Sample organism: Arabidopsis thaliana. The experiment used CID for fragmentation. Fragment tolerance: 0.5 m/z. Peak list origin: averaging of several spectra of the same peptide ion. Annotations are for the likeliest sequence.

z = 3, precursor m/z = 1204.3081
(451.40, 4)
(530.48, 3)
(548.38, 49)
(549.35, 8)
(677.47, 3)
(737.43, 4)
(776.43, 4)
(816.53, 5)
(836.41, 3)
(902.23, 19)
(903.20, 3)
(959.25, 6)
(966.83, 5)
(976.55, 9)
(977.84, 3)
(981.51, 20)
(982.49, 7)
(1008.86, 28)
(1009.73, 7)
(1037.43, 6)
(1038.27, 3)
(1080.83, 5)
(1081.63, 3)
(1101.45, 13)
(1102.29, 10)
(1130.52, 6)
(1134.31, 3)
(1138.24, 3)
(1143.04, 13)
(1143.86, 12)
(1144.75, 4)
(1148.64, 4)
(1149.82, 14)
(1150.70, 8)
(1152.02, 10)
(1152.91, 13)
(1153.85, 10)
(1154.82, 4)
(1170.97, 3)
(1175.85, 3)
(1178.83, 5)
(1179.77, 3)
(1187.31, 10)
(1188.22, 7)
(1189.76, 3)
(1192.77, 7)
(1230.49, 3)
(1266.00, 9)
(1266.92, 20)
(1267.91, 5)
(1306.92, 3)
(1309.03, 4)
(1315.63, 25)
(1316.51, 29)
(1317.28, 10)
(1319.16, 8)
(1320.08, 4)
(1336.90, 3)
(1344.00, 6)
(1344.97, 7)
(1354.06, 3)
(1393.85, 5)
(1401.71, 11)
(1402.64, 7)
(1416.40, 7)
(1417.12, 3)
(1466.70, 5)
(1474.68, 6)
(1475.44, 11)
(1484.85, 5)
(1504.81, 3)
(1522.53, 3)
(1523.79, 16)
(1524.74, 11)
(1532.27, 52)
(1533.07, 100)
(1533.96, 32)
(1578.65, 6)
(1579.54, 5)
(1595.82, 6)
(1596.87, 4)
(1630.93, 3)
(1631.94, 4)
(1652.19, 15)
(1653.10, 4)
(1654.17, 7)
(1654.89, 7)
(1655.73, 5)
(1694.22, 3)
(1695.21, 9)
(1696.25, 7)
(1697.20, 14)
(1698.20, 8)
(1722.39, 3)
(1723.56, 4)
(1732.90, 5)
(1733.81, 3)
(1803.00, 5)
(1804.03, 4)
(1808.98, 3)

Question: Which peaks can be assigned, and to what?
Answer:
y1 451.40
y2 548.38
y2 13C 549.35
b1 737.43
b9++ 902.23
y6 981.51
y6 13C 982.49
b11++ 1008.86
b13++ 1101.45
y18++ 1138.24
b14-H2O++ 1143.04
b14++ 1152.02
b16++ 1266.00
b17++ 1315.63
b5 1336.90
b19++ 1401.71
b21++ 1532.27
y12 1595.82
y12 13C 1596.87
b7 1630.93
b7 13C 1631.94
b9 1803.00
b9 13C 1804.03
y14 1808.98

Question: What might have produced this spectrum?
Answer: [+304.2054]-K[+304.2054]VWWQFFGDNVGETVEVGNFDPK[+304.2054] - 0.99

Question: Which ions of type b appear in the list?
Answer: b1, b5, b7, b9, b11, b13, b14, b16, b17, b19 and b21.

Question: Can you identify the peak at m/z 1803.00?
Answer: At m/z 1803.00: b9, corresponding to the first 9 residues (KVWWQFFGD), charge 1+.

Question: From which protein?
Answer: Monodehydroascorbate reductase, chloroplastic/mitochondrial (MDAR5, P92947), residues 410 to 432.